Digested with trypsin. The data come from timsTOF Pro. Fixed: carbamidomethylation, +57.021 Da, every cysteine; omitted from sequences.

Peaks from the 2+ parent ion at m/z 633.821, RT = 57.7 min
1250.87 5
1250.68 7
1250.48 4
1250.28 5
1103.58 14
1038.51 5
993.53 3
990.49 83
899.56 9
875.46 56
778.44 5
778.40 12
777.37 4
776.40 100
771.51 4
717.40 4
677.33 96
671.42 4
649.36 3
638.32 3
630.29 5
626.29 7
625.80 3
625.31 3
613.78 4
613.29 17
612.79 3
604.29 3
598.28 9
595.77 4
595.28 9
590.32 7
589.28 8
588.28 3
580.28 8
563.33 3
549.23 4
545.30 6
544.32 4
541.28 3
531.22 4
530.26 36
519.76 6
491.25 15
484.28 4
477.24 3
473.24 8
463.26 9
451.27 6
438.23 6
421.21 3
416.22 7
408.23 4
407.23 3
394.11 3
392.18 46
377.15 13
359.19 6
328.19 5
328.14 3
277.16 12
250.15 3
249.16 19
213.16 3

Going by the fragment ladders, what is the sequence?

Precursor neutral mass is 1265.627 Da (m/z 633.821, charge state 2+).

y ladder (C-terminus first), start = water + proton (19.018):
y? 359.19: +340.17 = a stretch that the mass alone does not identify
y? 416.22: +57.03 = G
y? 473.24: +57.02 = G
y? 530.26: +57.02 = G
y? 677.33: +147.07 = F
y? 776.40: +99.07 = V
y? 875.46: +99.06 = V
y? 990.49: +115.03 = D
y? 1103.58: +113.09 = L/I
Subtract the last y ion from the whole peptide (MH+): 163.05 = Y

b fragments, read from the N-terminus, starting with one proton (1.007):
b2 277.16: +276.15 = a gap that fits L/I + Y (order open)
b3 392.18: +115.02 = D
b4 491.25: +99.07 = V
b5 590.32: +99.07 = V

What the steps support is YLDVVFGGG(340.17 Da); they leave the rest open. Read L as L or I.

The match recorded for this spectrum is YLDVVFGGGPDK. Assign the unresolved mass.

The gap of 340.17 is PDK, calculated 340.175.
Peptide mass: 1265.629 Da (calculated).

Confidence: 99%
Labelled peaks: 249.16 [a2], 277.16 [b2], 328.19 [internal-LDV], 359.19 [y3], 392.18 [b3], 416.22 [y4], 438.23 [y9++], 463.26 [a4], 473.24 [y5], 491.25 [b4], 530.26 [y6], 590.32 [b5], 625.31 [precursor-NH3++], 677.33 [y7], 776.40 [y8], 875.46 [y9], 990.49 [y10], 1103.58 [y11]